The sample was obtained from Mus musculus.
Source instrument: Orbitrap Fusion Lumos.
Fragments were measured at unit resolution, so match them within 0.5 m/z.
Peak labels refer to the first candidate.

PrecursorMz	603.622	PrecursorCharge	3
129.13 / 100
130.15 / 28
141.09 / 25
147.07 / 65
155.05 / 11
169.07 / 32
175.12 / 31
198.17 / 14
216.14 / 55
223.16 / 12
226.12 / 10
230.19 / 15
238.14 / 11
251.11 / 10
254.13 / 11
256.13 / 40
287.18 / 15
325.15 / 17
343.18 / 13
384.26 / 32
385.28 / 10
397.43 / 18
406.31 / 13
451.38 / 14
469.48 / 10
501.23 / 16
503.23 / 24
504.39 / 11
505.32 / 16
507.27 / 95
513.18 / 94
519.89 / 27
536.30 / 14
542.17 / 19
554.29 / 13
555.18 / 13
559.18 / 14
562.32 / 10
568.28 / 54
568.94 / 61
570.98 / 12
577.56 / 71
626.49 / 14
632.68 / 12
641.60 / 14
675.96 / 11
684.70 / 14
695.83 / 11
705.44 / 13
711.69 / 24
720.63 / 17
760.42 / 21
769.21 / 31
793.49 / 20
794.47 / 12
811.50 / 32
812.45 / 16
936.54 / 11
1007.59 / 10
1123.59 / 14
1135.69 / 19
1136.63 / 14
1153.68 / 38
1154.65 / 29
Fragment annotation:
y1 147.07
y12 2+ 626.49
b2 175.12
b4 343.18
y1-H2O 129.13
y3-H3PO4 287.18
y8-H3PO4 811.50
y13-H3PO4 2+ 641.60
y15-H3PO4 2+ 720.63
b3-H2O 254.13
b4-H2O 325.15
y16-H3PO4 3+ or y15 3+ 513.18
y11 2+ or y12-H3PO4 2+ 577.56
y15 2+ or y16-H3PO4 2+ 769.21
parent-H3PO4 3+ 570.98
Interpretation: SSPASKPGSTPSRPSS[+79.9663]AK (50%) / SSPASKPGSTPSRPS[+79.9663]SAK (25%) / SSPASKPGST[+79.9663]PSRPSSAK (15%) / SSPASKPGSTPS[+79.9663]RPSSAK (10%)
Localization is not certain.